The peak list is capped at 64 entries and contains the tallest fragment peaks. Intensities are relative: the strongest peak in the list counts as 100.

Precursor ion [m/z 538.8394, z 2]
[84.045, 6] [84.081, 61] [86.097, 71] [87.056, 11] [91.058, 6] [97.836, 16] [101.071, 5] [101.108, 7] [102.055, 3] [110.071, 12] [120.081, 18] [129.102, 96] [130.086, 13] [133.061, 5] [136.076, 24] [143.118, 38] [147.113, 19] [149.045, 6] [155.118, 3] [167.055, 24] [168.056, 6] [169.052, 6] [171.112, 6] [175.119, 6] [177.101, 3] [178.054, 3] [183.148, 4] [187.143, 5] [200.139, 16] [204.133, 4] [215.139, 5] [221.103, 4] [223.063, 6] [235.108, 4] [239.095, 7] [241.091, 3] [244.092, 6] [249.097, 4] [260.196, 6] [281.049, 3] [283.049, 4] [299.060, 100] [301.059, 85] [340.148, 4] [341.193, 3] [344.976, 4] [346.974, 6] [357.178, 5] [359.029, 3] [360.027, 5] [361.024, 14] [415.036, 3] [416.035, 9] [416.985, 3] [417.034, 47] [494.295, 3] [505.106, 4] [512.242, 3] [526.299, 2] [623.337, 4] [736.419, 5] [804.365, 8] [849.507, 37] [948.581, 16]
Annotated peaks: 147.113 = y1 | 260.196 = y2 | 494.295 = y4 | 623.337 = y5 | 736.419 = y6 | 849.507 = y7 | 948.581 = y8 | 129.102 = y1-H2O | 130.086 = y1-NH3 | 101.108 = a1 | 84.045 = imm. E-H2O | 84.081 = imm. K-NH3 | 86.097 = imm. L/I | 102.055 = imm. E | 136.076 = imm. Y
Assignment: KVLLEYALK, high
Chemical formula: C52H89N11O13
Theoretical neutral mass: 1075.6641 Da
Mass error: +0.1 ppm
Matched intensity: 40%
Cleavages seen: 7 of 8
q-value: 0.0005
Neutral mass: 1075.664 Da
Residues whose order the peaks leave open: Y6-A7

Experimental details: The sample was taken from Flavobacterium johnsoniae. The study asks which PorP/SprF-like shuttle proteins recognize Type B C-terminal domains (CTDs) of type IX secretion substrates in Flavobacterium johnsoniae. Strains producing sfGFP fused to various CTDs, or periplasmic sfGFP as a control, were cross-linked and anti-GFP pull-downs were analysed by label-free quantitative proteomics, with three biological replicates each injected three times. Conditions of this sample: strain: CJ1827 (streptomycin-resistant derivative of ATCC 17061); material: cell lysate; medium: Casitone Yeast Extract (CYE); extract: anti-GFP co-immunoprecipitation after DSSO cross-linking. The peptides come from proteins digested with trypsin. Measurements were performed with Q Exactive Plus as the instrument. Where isotope peaks gave a fragment's charge, it was converted to its singly charged m/z.